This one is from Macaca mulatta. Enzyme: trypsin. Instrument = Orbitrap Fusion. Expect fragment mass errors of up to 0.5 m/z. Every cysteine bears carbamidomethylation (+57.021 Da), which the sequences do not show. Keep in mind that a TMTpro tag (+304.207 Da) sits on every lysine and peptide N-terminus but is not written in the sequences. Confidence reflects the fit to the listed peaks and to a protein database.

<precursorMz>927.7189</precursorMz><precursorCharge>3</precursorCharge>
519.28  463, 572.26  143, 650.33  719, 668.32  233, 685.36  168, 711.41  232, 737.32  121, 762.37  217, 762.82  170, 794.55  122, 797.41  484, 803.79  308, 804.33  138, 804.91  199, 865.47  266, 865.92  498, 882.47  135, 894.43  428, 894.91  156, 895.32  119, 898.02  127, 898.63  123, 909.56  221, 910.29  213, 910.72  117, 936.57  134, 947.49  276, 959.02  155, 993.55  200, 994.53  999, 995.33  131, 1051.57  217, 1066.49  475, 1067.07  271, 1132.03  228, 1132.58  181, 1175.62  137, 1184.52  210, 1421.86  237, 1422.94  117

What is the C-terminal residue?
That is arginine (R).

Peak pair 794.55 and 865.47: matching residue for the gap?
Between the peaks lies a gap of 70.92, matching alanine (A), for which the residue mass is 71.04.

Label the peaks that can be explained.
| m/z | ion |
|---|---|
| 519.28 | y4 |
| 650.33 | y5 +M |
| 797.41 | y6 +F |
| 1184.52 | y9 +NCL |
| 737.32 | y11++ +CE |
| 865.92 | y13++ +PC |
| 894.43 | y14++ +G |
| 959.02 | y15++ +E |
| 794.55 | b5 |
| 865.47 | b6 +A |
| 1051.57 | b8 +EG |
| 936.57 | b14++ |
| 1066.49 | b16++ +LF |
| 1175.62 | b18++ +MS |
| 994.53 | b7 or y16++ |

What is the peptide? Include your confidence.
* AGSNCAEGPCCENCLFMSQER, probability 99%

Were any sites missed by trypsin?
No site was missed.

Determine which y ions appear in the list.
y4, y5, y6, y9, y11, y13, y14 and y15.

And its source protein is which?
Disintegrin and metalloproteinase domain-containing protein 2 (ADAM2, F7HJK0), residues 423 to 443; number of other genes with the same peptide: 1.

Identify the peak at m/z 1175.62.
The ion observed at m/z 1175.62 is b18++. It represents the first 18 residues (AGSNCAEGPCCENCLFMS), charge 2+.